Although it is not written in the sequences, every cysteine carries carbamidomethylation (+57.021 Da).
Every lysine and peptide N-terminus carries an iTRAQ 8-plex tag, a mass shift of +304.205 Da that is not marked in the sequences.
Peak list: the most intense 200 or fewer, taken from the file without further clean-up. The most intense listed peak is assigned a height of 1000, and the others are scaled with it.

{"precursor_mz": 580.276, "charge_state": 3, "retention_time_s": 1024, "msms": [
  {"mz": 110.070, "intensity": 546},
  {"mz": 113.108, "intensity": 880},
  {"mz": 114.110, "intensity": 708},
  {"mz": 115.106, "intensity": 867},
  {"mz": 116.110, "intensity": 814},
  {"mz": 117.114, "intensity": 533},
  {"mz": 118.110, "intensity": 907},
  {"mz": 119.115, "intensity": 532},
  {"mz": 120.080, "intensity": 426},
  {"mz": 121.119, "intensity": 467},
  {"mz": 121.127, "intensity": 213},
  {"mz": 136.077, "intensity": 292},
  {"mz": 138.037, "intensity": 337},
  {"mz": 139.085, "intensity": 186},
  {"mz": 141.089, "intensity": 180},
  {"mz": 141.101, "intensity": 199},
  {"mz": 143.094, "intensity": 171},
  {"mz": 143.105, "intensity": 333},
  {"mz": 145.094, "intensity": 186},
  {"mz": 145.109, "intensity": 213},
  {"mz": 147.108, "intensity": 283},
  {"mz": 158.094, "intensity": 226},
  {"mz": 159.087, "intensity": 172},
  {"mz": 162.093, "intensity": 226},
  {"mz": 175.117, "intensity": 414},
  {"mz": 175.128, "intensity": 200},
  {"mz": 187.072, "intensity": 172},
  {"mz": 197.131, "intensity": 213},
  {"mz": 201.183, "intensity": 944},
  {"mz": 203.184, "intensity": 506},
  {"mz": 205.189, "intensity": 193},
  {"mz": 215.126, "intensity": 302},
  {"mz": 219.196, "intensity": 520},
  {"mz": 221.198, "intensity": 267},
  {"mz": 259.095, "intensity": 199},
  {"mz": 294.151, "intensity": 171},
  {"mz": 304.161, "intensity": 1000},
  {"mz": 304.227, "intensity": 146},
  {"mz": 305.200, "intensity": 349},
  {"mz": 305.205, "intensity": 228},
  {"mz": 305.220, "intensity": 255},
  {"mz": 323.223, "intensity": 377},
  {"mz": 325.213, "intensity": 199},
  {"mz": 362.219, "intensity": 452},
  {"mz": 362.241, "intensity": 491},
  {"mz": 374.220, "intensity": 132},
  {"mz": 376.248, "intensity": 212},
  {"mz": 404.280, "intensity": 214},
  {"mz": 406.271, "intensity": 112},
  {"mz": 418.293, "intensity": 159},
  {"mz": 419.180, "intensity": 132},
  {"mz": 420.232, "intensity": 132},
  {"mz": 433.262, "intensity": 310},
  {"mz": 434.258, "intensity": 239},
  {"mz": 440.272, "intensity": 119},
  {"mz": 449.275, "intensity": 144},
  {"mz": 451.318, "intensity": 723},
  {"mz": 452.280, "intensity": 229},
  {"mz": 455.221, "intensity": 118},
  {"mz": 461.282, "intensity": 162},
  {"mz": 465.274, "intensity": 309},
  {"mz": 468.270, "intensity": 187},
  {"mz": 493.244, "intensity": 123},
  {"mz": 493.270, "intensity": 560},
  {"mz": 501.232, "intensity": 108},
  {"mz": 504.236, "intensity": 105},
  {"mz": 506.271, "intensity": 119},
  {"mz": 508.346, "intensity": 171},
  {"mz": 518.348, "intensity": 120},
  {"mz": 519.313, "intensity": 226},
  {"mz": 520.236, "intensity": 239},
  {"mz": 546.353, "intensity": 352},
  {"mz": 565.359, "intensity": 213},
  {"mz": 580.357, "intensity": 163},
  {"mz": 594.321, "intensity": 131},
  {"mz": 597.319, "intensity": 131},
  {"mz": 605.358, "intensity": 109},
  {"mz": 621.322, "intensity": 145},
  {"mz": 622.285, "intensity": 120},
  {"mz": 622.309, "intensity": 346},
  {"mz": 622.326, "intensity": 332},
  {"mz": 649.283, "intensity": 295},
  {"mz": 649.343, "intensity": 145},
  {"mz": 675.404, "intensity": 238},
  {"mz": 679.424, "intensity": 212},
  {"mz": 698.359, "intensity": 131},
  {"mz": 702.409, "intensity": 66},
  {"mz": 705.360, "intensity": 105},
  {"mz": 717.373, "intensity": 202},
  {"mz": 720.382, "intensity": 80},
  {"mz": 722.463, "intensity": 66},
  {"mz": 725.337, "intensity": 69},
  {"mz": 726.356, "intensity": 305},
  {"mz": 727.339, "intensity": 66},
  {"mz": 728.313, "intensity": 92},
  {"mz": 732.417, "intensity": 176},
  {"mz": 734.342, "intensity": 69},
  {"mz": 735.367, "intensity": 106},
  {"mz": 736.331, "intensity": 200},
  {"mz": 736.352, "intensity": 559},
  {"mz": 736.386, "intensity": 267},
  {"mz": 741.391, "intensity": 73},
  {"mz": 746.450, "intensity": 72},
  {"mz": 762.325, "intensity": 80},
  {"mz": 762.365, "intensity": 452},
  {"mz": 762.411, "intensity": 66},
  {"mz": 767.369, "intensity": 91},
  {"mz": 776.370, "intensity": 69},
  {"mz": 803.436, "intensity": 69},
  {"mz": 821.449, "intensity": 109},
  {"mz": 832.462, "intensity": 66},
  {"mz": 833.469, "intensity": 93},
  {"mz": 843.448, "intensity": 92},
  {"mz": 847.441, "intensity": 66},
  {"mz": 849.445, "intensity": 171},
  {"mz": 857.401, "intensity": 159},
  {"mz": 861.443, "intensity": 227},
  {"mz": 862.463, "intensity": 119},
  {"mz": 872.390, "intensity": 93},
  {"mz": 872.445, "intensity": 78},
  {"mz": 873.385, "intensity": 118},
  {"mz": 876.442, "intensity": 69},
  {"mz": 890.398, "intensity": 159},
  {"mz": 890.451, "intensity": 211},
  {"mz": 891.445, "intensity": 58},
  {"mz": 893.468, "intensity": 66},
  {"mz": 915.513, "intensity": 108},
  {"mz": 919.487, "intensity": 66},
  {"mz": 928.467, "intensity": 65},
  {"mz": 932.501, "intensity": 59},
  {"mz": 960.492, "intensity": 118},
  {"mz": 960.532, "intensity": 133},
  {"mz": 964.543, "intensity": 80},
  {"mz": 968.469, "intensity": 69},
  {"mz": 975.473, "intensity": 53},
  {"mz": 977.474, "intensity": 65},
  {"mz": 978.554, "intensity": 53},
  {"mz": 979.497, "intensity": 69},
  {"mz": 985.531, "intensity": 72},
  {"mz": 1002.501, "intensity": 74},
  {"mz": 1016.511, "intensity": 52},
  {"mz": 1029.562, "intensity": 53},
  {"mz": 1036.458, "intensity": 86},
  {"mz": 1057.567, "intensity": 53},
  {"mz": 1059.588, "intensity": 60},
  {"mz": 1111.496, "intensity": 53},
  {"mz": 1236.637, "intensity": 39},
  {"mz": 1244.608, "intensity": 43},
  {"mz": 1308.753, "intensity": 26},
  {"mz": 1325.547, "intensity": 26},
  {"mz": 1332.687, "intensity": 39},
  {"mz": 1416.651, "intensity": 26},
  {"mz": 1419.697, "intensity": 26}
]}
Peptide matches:
1. GMENLQLETDER: 99%
PTMs: only the fixed ones; Theoretical neutral mass: 1737.8510 Da; Matched intensity: 35%; Bonds covered: 11 of 11; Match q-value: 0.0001
Assigned peaks: 113.108: tag reporter | 114.110: tag reporter | 115.106: tag reporter | 116.110: tag reporter | 117.114: tag reporter | 118.110: tag reporter | 119.115: tag reporter | 121.119: tag reporter | 158.094: y1-NH3+ | 175.117: y1+ | 304.161: y2+ | 362.241: b1+ | 419.180: y3+ | 465.274: a2+ | 493.244: y8-H2O++ | 493.270: b2+ | 520.236: y4+ | 594.321: a3+ | 622.309: b3+ | 649.283: y5+ | 736.352: b4+ | 762.365: y6+ | 821.449: a5+ | 849.445: b5+ | 873.385: y7-NH3+ | 960.492: b6-NH3+

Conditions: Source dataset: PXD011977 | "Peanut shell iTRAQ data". Derived from Arachis hypogaea. Sample details: run type: fraction series; material: shell; extract: high-pH reversed-phase peptide fraction; itraq channels: mixed treatment conditions. Protease: trypsin. The peptides were measured on TripleTOF 5600.